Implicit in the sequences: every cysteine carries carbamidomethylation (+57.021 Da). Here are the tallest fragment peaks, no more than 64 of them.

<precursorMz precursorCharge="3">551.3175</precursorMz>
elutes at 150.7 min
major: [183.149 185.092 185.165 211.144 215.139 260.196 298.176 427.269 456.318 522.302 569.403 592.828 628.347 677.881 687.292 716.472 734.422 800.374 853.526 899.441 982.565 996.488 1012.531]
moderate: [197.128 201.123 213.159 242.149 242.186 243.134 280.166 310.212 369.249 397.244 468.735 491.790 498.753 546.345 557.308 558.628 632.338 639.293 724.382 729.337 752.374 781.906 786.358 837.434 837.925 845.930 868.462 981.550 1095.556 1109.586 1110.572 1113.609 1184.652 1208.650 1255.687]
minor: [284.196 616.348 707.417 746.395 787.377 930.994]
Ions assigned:
260.20  y2
456.32  y4
569.40  y5
716.47  y6
853.53  y7
427.27  y7(2+)
982.57  y8
491.79  y8(2+)
1113.61  y9
557.31  y9(2+)
1184.65  y10
592.83  y10(2+)
1255.69  y11
628.35  y11(2+)
677.88  y12(2+)
734.42  y13(2+)
522.30  y14(3+)
185.09  b2
298.18  b3
397.24  b4
468.74  b9(2+)
242.19  y2-H2O
280.17  b3-H2O
369.25  a4
183.15  int PL-CO
185.17  int LV-CO
197.13  int PV
211.14  int PL
213.16  int LV
242.15  int VAA
284.20  int LVA
310.21  int PLV
Assignment: SPLVAAMQ[+0.9840]HFLPVLK
How sure: very high, 99%
Could also be: none in contention
Mods: deamidation on Q8; Monoisotopic mass: 1650.9167 Da; Precursor mass error: +8.4 ppm; Share of listed intensity explained: 71%; Protein's organism: Homo sapiens

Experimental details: In terms of species, the sample is from Homo sapiens. Recorded for this sample: run type: fraction series; material: cell lysate tryptic digest; method: 2D SCX-RP UHPLC-MS/MS, long gradients; fraction: SCX 100 mM salt step. Proteolysis: trypsin. Precursors were fragmented using HCD.